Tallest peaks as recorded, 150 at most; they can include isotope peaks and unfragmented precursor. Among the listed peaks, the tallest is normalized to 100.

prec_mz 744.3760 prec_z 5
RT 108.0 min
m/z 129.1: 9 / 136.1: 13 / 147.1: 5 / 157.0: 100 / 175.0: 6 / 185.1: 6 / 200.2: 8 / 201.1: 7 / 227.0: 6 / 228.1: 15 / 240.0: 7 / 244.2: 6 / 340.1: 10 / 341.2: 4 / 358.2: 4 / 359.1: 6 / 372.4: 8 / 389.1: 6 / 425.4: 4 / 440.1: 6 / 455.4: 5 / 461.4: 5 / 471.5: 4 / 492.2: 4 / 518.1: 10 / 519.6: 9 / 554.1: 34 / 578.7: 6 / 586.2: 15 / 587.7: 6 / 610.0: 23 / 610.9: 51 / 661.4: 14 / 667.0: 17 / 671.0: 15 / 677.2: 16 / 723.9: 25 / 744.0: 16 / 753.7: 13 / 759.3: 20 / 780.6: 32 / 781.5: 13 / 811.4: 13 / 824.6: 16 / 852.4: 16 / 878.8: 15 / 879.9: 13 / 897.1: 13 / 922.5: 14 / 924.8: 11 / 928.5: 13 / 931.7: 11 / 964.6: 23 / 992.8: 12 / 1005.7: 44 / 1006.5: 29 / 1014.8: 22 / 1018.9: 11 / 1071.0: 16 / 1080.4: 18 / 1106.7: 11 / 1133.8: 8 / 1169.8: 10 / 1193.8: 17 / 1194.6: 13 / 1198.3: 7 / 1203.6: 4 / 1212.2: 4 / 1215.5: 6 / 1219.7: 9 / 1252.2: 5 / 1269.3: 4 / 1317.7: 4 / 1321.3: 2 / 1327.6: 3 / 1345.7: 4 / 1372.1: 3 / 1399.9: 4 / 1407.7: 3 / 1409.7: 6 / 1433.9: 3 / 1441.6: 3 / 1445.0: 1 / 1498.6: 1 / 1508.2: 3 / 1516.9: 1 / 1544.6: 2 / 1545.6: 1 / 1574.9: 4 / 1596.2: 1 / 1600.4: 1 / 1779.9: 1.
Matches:
1. (-17.03)-QALEDLEKTSGHDHPDVATMLNILALVYRDQNK, probability 99%
Chemical formula: C161H257N45O54S | Matched intensity: 31%
What each peak is: 1005.7 b19-H2O^2+, 554.1 y9^2+, 780.6 y13^2+, 723.9 y12^2+, 1014.8 b19^2+, 1080.4 b20^2+ or b10-H2O, 1193.8 b22^2+, 667.0 y11^2+, 1071.0 b20-H2O^2+, 878.8 b16^2+, 922.5 y7, 136.1 Y immonium, 928.5 b17^2+, 1106.7 y9, 129.1 y1-H2O, 1219.7 y10, 389.1 y3, 147.1 y1, 425.4 b4, 1407.7 b13, 1544.6 b14, 1545.6 b14 isotope

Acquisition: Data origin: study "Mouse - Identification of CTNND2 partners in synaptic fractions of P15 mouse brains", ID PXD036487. The sample comes from Mus musculus. Conditions of this sample: strain: Swiss; material: brain synaptic membrane fraction; time: postnatal day 15. The protein sample was treated with trypsin for digestion. Fragmentation: HCD; instrument: Orbitrap Fusion. Fragment m/z values are accurate only to about 0.5.